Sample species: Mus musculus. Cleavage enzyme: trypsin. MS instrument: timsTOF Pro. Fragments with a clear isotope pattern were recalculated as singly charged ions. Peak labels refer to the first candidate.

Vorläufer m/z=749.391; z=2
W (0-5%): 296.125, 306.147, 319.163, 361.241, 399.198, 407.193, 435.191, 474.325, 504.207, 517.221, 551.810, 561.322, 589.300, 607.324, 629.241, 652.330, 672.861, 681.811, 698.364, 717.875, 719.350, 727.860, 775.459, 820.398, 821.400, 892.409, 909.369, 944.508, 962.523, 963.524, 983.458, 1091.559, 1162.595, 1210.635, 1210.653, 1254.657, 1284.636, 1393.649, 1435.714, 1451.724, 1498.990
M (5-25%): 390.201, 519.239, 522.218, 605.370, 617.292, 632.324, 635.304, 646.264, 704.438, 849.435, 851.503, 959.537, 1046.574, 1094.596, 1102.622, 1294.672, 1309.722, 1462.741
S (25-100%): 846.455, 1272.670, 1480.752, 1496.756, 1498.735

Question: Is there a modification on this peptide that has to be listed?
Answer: Yes. Modification entry: hydroxyisobutyrylation on K7.

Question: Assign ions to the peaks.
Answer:
ion	m/z
y11	1272.670
y7	846.455
y6	632.324
y5	519.239
y9	1046.574
b7-NH3	849.435
y8	959.537
b6-NH3	635.304
y4	390.201
b5-NH3	522.218
y11-H2O	1254.657
b8-NH3	962.523
b6	652.330
b9-NH3	1091.559
b4-NH3	435.191
b3-NH3	306.147
y3	319.163
b10-NH3	1162.595

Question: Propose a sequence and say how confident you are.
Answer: QPPESLK[hydroxyisobutyryl]LEAGDK, 90%

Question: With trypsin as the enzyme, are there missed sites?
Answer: Count: 0.